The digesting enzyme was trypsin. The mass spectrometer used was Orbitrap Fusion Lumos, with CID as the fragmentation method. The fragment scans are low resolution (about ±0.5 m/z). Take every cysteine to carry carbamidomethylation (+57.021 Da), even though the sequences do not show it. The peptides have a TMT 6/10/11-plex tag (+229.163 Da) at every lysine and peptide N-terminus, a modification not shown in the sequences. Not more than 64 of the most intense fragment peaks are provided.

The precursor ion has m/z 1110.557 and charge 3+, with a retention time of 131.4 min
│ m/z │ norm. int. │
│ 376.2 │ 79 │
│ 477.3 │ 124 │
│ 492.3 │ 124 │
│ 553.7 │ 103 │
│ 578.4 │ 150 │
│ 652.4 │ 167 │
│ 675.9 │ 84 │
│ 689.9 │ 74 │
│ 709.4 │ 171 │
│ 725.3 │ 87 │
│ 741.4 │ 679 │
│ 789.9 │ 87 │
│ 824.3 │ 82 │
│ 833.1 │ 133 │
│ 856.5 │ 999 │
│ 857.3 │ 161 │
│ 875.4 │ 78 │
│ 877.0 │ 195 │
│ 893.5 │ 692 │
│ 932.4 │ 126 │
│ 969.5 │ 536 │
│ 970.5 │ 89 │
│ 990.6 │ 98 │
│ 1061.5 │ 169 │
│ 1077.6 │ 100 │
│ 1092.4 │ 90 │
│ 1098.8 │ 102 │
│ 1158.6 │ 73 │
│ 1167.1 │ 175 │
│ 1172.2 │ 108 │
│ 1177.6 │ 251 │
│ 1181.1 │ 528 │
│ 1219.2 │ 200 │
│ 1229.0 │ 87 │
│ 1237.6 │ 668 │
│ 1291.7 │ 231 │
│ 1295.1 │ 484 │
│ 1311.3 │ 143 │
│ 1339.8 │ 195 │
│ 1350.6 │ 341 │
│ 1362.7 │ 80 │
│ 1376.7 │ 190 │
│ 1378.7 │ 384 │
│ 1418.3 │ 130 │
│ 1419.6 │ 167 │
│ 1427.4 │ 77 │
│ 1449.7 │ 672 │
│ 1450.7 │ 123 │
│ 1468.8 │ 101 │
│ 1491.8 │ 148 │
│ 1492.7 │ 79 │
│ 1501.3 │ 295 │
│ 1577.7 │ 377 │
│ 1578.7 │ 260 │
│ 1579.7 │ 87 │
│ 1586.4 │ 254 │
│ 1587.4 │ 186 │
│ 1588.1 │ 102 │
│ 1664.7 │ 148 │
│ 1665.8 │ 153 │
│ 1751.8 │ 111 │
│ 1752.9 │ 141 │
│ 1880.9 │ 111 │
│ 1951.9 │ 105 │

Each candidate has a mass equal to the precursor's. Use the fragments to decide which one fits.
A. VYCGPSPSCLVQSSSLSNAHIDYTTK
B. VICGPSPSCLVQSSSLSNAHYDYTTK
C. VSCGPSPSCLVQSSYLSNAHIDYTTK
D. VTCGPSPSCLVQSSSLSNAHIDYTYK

Answer: A
b and y ions matched: 40 for A, 10 for B, 19 for C and 4 for D.

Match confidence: 99%
Interpreted peaks:
- y1, 376.2
- y2, 477.3
- b2, 492.3
- y7++, 553.7
- y3, 578.4
- b3, 652.4
- b10++, 675.9
- y10++, 689.9
- b4, 709.4
- b11++, 725.3
- y4, 741.4
- y12++, 789.9
- b13++, 833.1
- y5, 856.5
- y5 isotope, 857.3
- b6-H2O, 875.4
- y14++, 877.0
- b6, 893.5
- y6, 969.5
- y6 isotope, 970.5
- y16++, 990.6
- b8, 1077.6
- b20-H2O++, 1172.2
- y8, 1177.6
- b20++, 1181.1
- y20++, 1219.2
- b21++ or b9, 1237.6
- y9, 1291.7
- b22++, 1295.1
- y22++, 1311.3
- y23++, 1339.8
- b10, 1350.6
- b23++, 1376.7
- y10, 1378.7
- b24-H2O++, 1418.3
- y24++, 1419.6
- b24++, 1427.4
- b11, 1449.7
- b11 isotope, 1450.7
- b25-H2O++, 1468.8
- y11, 1491.8
- y11 isotope, 1492.7
- y25++, 1501.3
- b12, 1577.7
- b13, 1664.7
- b14, 1751.8
- y14, 1752.9
- y15, 1880.9
- b16, 1951.9